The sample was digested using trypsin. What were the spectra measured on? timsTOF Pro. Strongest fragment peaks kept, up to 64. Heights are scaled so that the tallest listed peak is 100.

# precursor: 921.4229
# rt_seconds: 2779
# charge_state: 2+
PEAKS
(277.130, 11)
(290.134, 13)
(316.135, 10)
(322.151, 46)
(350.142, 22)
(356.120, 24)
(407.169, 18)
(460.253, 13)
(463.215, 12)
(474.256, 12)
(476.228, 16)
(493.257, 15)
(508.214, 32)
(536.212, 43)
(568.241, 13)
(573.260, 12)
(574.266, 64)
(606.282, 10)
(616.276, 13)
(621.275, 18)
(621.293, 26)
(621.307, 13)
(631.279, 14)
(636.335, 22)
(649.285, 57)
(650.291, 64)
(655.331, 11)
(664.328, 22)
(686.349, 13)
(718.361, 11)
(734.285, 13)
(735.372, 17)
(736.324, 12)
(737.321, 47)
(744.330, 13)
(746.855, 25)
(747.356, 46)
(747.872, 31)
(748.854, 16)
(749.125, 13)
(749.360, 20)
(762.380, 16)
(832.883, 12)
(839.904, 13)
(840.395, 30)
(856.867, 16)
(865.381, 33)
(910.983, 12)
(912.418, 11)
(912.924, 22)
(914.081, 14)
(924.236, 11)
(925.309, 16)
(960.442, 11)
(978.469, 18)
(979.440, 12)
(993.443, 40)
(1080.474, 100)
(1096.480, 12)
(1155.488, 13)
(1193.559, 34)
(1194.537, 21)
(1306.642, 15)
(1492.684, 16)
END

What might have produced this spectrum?
YWGEIISQQYHFDR (prob. 99%)

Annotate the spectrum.
a2 = 322.151, b2 = 350.142, b3 = 407.169, a4 = 508.214, b4 = 536.212, y4 = 574.266, a5 = 621.293, b5-H2O = 631.279, b5 = 649.285, y5 = 737.321, y12(2+) = 746.855, b6 = 762.380, y13(2+) = 839.904, y6 = 865.381, p-H2O(2+) = 912.418, p-NH3(2+) = 912.924, b8-NH3 = 960.442, y7 = 993.443, y8 = 1080.474, y9 = 1193.559, y10 = 1306.642, y12 = 1492.684

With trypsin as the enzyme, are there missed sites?
Zero.

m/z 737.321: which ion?
m/z 737.321 = y5; the last 5 residues (YHFDR), charge 1+.